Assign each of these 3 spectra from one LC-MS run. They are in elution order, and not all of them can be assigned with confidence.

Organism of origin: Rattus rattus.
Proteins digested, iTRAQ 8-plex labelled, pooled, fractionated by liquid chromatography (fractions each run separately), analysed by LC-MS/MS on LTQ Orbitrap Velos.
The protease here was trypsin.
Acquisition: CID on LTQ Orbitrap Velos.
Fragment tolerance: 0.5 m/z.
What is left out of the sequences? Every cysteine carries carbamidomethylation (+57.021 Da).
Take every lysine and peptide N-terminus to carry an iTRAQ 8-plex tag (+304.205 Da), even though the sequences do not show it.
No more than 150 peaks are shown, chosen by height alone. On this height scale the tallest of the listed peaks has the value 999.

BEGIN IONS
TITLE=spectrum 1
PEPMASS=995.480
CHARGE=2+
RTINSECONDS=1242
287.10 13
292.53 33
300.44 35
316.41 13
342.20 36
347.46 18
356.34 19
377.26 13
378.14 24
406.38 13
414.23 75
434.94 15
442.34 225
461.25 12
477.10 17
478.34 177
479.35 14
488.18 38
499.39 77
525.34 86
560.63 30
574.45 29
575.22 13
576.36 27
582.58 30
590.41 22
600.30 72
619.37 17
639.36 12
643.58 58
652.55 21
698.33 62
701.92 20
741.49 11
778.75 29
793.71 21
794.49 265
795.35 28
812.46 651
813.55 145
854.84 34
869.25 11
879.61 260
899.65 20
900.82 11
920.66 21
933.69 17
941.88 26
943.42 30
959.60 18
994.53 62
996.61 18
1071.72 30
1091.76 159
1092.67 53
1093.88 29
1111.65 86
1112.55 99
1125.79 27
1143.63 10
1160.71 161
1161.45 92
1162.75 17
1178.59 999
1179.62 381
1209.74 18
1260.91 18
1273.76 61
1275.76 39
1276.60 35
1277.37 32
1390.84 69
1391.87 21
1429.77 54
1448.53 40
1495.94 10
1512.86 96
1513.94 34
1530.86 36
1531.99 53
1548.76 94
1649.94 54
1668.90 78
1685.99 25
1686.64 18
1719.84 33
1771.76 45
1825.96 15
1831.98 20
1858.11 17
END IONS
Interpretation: HTGPN(deam)SPDTANDGFVR
How sure: fairly high
Explained intensity: 68% | Observed mass: 1988.945 Da | Residues whose order the peaks leave open: T2-G3, P4-N5, P7-D8, T9-D12, G13-R16
Fragment annotation:
m/z 478.34: y4
m/z 879.61: y8
m/z 1091.76: y10
m/z 1178.59: y11
m/z 1548.76: y15
m/z 442.34: b1
m/z 600.30: b3
m/z 812.46: b5
m/z 1111.65: b8
m/z 1512.86: b12
m/z 576.36: y5-NH3
m/z 1160.71: y11-H2O
m/z 1275.76: y12-H2O
m/z 1429.77: y14-H2O
m/z 1530.86: y15-H2O
m/z 525.34: b2-H2O
m/z 794.49: b5-H2O
m/z 414.23: a1
m/z 479.35: y4+i
m/z 813.55: b5+i
m/z 1092.67: y10+i
m/z 1179.62: y11+i
m/z 1513.94: b12+i

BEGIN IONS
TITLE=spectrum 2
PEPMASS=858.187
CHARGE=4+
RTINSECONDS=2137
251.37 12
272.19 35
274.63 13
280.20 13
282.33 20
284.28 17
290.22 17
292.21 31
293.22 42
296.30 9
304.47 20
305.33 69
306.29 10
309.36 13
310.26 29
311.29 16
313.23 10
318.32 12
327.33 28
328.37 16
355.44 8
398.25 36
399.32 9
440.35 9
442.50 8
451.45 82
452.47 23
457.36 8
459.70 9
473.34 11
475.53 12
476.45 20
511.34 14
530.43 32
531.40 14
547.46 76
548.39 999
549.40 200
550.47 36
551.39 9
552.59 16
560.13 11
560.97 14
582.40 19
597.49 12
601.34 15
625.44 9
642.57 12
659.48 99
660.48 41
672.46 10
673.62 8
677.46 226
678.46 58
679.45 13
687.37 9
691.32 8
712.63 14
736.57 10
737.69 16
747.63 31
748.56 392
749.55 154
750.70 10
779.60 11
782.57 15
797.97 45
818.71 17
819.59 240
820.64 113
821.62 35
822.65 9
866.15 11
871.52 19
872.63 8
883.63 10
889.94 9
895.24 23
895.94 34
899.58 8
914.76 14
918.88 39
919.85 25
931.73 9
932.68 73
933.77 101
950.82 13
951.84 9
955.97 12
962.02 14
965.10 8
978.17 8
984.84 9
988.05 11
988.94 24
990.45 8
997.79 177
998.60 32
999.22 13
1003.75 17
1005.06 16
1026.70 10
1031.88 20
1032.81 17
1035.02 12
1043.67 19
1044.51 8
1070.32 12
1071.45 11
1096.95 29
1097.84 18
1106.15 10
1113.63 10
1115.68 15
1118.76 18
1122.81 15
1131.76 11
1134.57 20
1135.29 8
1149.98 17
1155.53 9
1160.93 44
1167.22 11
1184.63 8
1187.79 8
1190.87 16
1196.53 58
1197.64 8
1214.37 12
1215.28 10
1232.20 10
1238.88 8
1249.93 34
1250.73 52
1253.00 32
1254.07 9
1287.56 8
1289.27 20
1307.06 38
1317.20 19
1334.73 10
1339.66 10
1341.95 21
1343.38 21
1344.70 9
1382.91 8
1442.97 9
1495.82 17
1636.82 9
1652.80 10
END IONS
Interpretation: KAAAPAPEEEM(diox)DECEQALAAEPK
How sure: fairly high
Explained intensity: 52% | Observed mass: 3428.719 Da | Residues whose order the peaks leave open: K1-A17
Fragment annotation:
m/z 451.45: y1
m/z 548.39: y2
m/z 677.46: y3
m/z 748.56: y4
m/z 819.59: y5
m/z 1249.93: b17^2
m/z 1341.95: b19^2
m/z 530.43: y2-H2O
m/z 659.48: y3-H2O
m/z 933.77: b4-NH3
m/z 452.47: y1+i
m/z 531.40: y2-H2O+i
m/z 549.40: y2+i
m/z 678.46: y3+i
m/z 749.55: y4+i
m/z 820.64: y5+i

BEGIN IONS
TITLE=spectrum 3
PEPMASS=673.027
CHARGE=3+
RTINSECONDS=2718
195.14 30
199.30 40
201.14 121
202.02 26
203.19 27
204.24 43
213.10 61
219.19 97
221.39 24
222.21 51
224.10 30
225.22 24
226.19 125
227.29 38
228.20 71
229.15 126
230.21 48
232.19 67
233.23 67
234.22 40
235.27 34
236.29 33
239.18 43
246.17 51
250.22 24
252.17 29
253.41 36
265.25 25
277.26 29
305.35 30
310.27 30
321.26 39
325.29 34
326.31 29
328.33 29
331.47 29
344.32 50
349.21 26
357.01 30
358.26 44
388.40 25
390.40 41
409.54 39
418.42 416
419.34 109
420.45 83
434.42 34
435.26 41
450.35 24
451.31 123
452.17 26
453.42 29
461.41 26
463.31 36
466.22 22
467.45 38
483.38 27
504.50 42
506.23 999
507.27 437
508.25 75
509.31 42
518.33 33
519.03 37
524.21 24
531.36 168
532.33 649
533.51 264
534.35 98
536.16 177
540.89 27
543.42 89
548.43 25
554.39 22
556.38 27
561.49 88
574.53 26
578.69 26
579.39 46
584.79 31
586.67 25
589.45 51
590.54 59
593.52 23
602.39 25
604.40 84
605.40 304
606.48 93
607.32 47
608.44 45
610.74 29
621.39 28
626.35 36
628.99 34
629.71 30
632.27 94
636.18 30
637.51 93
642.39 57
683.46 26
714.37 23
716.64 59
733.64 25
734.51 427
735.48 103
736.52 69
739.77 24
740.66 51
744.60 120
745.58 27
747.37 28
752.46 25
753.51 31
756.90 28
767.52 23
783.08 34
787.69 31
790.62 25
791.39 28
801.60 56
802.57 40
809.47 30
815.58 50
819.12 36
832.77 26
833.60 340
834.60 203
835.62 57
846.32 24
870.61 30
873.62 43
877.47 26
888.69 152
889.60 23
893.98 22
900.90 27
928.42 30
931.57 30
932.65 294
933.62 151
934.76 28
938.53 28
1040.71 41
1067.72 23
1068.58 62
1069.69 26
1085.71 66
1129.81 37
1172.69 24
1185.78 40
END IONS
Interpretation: INPDGSQS(-h2o)VVEVPYAR
How sure: medium
Alternative assignments: INPDGS(-h2o)QSVVEVPYAR - very low
The peaks do not settle the modification site.
Observed mass: 2016.059 Da
Fragment annotation for the first candidate:
m/z 246.17: y2
m/z 506.23: y4
m/z 605.40: y5
m/z 734.51: y6
m/z 833.60: y7
m/z 932.65: y8
m/z 1129.81: y10
m/z 637.51: y12^2
m/z 418.42: b1
m/z 532.33: b2
m/z 744.60: b4
m/z 801.60: b5
m/z 888.69: b6
m/z 1085.71: b8
m/z 543.42: b8^2
m/z 229.15: y2-NH3
m/z 419.34: b1+i
m/z 507.27: y4+i
m/z 533.51: b2+i
m/z 606.48: y5+i
m/z 735.48: y6+i
m/z 745.58: b4+i
m/z 834.60: y7+i
m/z 889.60: b6+i
m/z 933.62: y8+i